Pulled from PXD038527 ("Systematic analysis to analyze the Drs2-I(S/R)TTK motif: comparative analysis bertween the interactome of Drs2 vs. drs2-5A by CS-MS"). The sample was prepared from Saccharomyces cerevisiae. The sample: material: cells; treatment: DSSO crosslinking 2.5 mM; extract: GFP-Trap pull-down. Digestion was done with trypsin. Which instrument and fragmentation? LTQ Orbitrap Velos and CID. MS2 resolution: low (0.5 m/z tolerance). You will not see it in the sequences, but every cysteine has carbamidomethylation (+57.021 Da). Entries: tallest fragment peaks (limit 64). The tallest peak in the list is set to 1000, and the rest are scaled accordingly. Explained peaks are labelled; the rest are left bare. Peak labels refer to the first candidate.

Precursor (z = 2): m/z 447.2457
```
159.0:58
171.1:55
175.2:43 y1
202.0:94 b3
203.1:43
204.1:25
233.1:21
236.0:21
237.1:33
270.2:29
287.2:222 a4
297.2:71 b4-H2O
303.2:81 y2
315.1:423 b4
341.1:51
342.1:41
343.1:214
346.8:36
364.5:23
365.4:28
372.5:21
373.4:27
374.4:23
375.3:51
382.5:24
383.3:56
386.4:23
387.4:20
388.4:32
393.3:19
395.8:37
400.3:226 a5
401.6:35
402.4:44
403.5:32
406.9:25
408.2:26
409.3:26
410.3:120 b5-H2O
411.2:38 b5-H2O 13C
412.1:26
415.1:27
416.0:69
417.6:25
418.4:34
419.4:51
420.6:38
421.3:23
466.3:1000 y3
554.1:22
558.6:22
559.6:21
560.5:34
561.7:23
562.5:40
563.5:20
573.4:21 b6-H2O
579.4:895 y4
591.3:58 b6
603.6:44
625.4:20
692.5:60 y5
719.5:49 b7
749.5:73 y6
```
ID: SGGLIYQR (confidence 99%)
PTMs: none
Mass error: +0.2 ppm
Matched intensity: 67%
Bonds covered: 6 of 7
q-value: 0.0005
Protein match: Trafficking protein particle complex subunit 23 (TRS23, Q03784)
Location: 12-19
Taxon: Saccharomyces cerevisiae
Observed mass: 892.477 Da